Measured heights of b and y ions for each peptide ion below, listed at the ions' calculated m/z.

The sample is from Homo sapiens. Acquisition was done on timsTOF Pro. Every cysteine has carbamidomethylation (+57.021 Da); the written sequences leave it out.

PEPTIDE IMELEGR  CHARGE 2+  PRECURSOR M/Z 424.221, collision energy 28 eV
734.350 (999)(y6) 603.310 (613)(y5) 374.174 (237)(b3) 232.140 (181)(y2) 474.267 (176)(y4)
245.132 (140)(b2) 361.183 (120)(y3)

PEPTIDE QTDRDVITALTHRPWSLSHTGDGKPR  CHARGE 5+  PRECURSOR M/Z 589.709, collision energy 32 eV
730.384 (999)(y7) 358.172 (832)(b6++) 577.799 (772)(y11++) 434.225 (675)(y8++) 867.443 (659)(y8)
715.337 (654)(b6) 865.945 (654)(y15++) 477.741 (616)(y9++) 670.839 (605)(y12++) 916.469 (605)(y16++)
797.416 (599)(y14++) 616.269 (556)(b5) 929.469 (519)(b8) 272.172 (443)(y2) 1008.530 (427)(y18++)
572.315 (421)(y5) 629.337 (400)(y6) 828.421 (346)(b7) 939.484 (319)(b16++) 457.288 (259)(y4)
954.475 (254)(y9) 754.402 (216)(b13++) 719.365 (162)(y13++) 400.267 (130)(y3)

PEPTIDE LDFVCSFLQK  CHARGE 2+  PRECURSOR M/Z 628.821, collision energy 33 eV
782.387 (999)(y6) 388.255 (655)(y3) 535.324 (557)(y4) 881.455 (393)(y7) 376.187 (274)(b3)
1028.523 (274)(y8) 622.356 (254)(y5) 635.286 (207)(b5) 869.386 (202)(b7) 1143.550 (191)(y9)
275.171 (168)(y2) 229.118 (150)(b2) 475.255 (119)(b4)

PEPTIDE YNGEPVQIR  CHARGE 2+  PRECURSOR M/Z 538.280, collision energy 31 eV
612.383 (999)(y5) 798.447 (609)(y7) 741.425 (429)(y6) 515.330 (413)(y4) 278.114 (382)(b2)
288.203 (261)(y2) 912.490 (225)(y8) 464.178 (220)(b4) 335.135 (212)(b3) 416.262 (154)(y3)

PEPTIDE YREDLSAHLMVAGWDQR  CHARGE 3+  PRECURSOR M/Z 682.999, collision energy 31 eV
486.730 (999)(b8++) 831.411 (539)(y7) 608.793 (511)(b10++) 835.394 (464)(b7) 543.272 (456)(b9++)
693.845 (420)(b12++) 972.453 (420)(b8) 658.327 (369)(b11++) 962.451 (365)(y8) 764.357 (337)(b6)
606.801 (329)(y10++) 872.909 (325)(b15++) 604.284 (305)(y4) 661.305 (278)(y5) 303.178 (270)(y2)
732.342 (270)(y6) 1075.535 (222)(y9) 564.241 (206)(b4) 677.325 (87)(b5)

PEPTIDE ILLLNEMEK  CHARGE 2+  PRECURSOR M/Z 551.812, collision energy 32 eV
763.365 (999)(y6) 876.450 (522)(y7) 650.281 (495)(y5) 989.534 (455)(y8) 536.238 (370)(y4)
227.175 (357)(b2) 407.196 (174)(y3)